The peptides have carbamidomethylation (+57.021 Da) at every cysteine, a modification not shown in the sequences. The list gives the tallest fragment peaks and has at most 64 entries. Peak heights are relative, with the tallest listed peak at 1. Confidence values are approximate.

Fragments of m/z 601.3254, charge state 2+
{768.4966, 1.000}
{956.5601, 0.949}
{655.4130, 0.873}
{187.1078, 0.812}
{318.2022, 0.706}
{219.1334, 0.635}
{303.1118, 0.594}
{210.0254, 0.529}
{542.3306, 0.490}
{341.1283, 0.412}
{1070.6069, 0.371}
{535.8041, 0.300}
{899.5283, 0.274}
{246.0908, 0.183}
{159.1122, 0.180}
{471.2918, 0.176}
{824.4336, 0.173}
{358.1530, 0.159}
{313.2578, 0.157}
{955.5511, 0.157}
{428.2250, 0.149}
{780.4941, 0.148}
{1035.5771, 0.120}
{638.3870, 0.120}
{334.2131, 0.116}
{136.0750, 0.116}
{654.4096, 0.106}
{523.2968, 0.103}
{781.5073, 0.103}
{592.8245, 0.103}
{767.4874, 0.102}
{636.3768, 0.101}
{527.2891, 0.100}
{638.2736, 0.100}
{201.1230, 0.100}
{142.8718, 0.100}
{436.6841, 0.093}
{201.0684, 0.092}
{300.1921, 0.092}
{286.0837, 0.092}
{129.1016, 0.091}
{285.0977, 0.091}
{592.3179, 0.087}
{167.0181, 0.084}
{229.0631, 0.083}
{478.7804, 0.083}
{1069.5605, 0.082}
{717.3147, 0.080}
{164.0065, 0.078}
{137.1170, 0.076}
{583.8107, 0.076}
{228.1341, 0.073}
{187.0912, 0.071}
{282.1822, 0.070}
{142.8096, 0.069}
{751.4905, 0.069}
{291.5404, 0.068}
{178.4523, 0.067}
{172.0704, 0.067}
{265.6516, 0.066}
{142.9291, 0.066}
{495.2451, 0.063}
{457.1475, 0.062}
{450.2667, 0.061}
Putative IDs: {"MNGMLLNDR[+6.0201]K[+4.0251]": "very high"}
PTMs: a heavy SILAC label on R9 and a SILAC label on K10
Elemental formula: C42[13C]6H82[2H]4N16O15S2
Bonds covered: 7 of 9
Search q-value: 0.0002
Precursor neutral mass: 1200.636 Da
Residues whose order the peaks leave open: N7-D8, R9-K10
Peak assignments:
m/z 768.50: y6
m/z 956.56: y8
m/z 655.41: y5
m/z 303.11: b3
m/z 542.33: y4
m/z 1070.61: y9
m/z 535.80: y9(2+)
m/z 899.53: y7
m/z 246.09: b2
m/z 313.26: y2
m/z 638.39: y5-NH3
m/z 592.82: parent-H2O(2+) isotope
m/z 527.29: y9-NH3(2+)
m/z 286.08: b3-NH3
m/z 285.10: b3-H2O
m/z 592.32: parent-H2O(2+)
m/z 229.06: b2-NH3
m/z 478.78: y8(2+)
m/z 228.13: int LN
m/z 172.07: int NG
m/z 450.27: y7(2+)

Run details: Sample source (organism): Homo sapiens. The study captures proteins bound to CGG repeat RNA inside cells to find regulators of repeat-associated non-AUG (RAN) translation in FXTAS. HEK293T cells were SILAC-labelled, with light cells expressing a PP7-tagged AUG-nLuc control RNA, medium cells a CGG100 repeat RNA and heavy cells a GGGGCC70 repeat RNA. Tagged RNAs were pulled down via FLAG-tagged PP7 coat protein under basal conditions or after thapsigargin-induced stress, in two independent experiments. Sample details: strain: HEK293T; material: cells; extract: FLAG pull-down of PP7-tagged RNA. Enzymatic digestion was performed using trypsin. Mass spectrometer: Orbitrap Fusion. Fragmentation method: HCD.